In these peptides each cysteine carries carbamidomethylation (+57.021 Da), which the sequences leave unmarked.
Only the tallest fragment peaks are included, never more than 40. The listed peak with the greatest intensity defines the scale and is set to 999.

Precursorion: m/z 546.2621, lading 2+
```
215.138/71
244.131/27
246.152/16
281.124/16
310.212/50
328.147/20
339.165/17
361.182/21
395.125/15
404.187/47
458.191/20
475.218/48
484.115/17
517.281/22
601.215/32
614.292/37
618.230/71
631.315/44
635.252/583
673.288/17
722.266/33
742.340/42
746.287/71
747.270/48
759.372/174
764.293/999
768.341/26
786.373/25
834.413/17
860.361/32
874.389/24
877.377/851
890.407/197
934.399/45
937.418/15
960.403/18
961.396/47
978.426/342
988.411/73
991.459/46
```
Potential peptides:
1. LTIECNDAR (99%)
Taxon: Bos taurus
Residues the ladder does not order: A8-R9
Explained peaks: b2 = 215.138 | y2 = 246.152 | b3-H2O = 310.212 | y3 = 361.182 | y4-NH3 = 458.191 | y4 = 475.218 | y5-NH3 = 618.230 | y5 = 635.252 | y6-H2O = 746.287 | y6-NH3 = 747.270 | y6 = 764.293 | y7-NH3 = 860.361 | y7 = 877.377 | y8-H2O = 960.403 | y8-NH3 = 961.396 | y8 = 978.426
Probably mixed in: VTMQNLNDR [z=2] - y3 = 404.187 | y5 = 631.315 | y6 = 759.372 | y7 = 890.407 | y8 = 991.459

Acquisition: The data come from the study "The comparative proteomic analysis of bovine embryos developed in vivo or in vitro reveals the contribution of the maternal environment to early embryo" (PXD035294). This one is from Bos taurus. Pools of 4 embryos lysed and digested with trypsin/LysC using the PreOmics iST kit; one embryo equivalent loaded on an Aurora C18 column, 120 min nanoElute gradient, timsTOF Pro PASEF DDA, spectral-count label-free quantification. Experimental condition: material: pool of 4 embryos; time: 8-12 cell stage. The proteins were cleaved with trypsin. These spectra were measured on timsTOF.